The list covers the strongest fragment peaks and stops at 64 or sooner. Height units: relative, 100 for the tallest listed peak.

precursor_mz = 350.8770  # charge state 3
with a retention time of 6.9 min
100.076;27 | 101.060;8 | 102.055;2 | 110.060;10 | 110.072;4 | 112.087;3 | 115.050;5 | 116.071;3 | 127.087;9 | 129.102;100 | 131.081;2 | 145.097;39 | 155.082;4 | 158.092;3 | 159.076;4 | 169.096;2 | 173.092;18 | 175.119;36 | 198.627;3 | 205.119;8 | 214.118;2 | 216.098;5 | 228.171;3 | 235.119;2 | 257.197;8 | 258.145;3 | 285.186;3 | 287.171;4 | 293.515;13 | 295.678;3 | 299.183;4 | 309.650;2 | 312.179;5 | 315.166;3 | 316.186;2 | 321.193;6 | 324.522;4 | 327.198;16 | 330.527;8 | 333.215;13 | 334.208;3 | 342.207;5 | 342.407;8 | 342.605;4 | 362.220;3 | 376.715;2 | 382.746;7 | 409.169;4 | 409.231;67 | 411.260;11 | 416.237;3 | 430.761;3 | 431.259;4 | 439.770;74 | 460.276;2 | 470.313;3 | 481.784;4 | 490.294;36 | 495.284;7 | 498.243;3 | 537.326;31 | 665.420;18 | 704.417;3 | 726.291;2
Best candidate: ATGGVKKPHR
Confidence: confident, 99%
Formula: C45H79N17O12
Theoretical neutral mass: 1049.6094 Da
Backbone bonds with an ion: 9 of 9
Precursor neutral mass: 1049.609 Da
Specificity: one end was not made by the enzyme
Order not fixed by the main ion series: none
Fragment matches: [(439.770, "y8²⁺"), (409.231, "y3"), (145.097, "a2"), (175.119, "y1"), (490.294, "y9²⁺"), (537.326, "y4"), (665.420, "y5"), (173.092, "b2"), (327.198, "y9³⁺"), (293.515, "y8³⁺"), (333.215, "y5²⁺"), (411.260, "y7²⁺"), (257.197, "int KK"), (205.119, "y3²⁺"), (382.746, "y6²⁺"), (312.179, "y2"), (115.050, "int GG"), (216.098, "int TGG"), (155.082, "b2-H2O"), (110.072, "H immonium"), (431.259, "y8-NH3²⁺"), (481.784, "y9-NH3²⁺"), (159.076, "int TG"), (315.166, "int TGGV"), (158.092, "y1-NH3"), (228.171, "int VK"), (112.087, "R-NH3 immonium"), (131.081, "int TG-CO"), (235.119, "int PH"), (214.118, "int GGV")]

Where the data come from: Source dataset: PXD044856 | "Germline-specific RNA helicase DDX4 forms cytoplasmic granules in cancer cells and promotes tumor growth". Organism of origin: Homo sapiens. The study examines the germline-specific RNA helicase DDX4, which forms cytoplasmic ribonucleoprotein granules in tumors, and identifies its interacting proteins. DDX4 was immunoprecipitated in duplicate and compared with a control IgG immunoprecipitation, followed by LC-MS/MS. Recorded for this sample: treatment: anti-DDX4 immunoprecipitation; extract: immunoprecipitate. Protease: trypsin. Acquired on LTQ Orbitrap Elite with HCD.